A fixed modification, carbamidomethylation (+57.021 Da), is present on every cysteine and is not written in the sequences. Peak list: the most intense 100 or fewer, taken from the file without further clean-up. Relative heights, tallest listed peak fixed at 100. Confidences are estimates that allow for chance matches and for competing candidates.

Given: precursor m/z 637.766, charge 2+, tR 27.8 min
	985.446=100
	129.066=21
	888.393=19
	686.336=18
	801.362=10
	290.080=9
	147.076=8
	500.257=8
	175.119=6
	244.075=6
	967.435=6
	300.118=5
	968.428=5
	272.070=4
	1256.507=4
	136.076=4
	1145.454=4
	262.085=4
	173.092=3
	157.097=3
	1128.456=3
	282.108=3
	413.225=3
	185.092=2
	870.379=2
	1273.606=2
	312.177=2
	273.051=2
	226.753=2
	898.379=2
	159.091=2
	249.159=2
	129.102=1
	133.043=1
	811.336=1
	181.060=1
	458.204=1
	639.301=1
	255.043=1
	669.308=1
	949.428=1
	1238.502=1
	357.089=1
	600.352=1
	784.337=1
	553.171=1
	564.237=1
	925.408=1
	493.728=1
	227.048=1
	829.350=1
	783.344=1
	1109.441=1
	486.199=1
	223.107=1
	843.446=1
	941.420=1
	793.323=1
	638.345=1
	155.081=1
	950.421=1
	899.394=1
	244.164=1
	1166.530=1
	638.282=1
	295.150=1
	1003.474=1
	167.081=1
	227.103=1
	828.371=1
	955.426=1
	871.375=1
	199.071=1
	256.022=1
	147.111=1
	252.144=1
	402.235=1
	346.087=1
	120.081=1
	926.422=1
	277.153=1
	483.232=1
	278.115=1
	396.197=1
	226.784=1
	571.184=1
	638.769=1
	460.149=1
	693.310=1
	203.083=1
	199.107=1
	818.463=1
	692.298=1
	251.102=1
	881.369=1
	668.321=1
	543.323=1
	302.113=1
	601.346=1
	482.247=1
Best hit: ECPSDWSTHR (99%)
Modified residues: only the fixed ones; Theoretical neutral mass: 1273.5146 Da; Matched intensity: 69%; Cleavages seen: 8 of 9; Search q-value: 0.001; Stretches of unproven order: E1-C2
Labelled peaks: 133.043 [imm C(cam)] | 157.097 [int PS-CO] | 159.091 [imm W] | 167.081 [int PS-H2O] | 175.119 [y1] | 185.092 [int PS] | 262.085 [a2] | 272.070 [b2-H2O] | 282.108 [int PSD-H2O] | 290.080 [b2] | 295.150 [y2-NH3] | 300.118 [int PSD] | 302.113 [int DW] | 312.177 [y2] | 396.197 [y3-NH3] | 413.225 [y3] | 460.149 [int CPSD] | 482.247 [y4-H2O] | 483.232 [y4-NH3] | 486.199 [int PSDW] | 500.257 [y4] | 564.237 [y9-H2O²⁺] | 571.184 [b5-H2O] | 668.321 [y5-H2O] | 669.308 [y5-NH3] | 686.336 [y5] | 784.337 [y6-NH3] | 801.362 [y6] | 870.379 [y7-H2O] | 871.375 [y7-H2O iso1] | 888.393 [y7] | 967.435 [y8-H2O] | 985.446 [y8] | 1128.456 [y9-NH3]

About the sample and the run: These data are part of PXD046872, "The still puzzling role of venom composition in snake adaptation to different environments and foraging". Venoms from five sympatric pit viper species (Bothrocophias hyoprora, Bothrops taeniatus, Bothrops bilineatus smaragdinus, Bothrops brazili, Bothrops atrox) collected in the wild in the Amazon rainforest were compared. The aim was to see whether venom composition relates to arboreal versus terrestrial habitat or to species dispersal. Venom gland transcriptomes served as the database for shotgun proteomics of venoms pooled per species, each injected three times. Digest: trypsin. Acquisition was done on Orbitrap Exploris 480.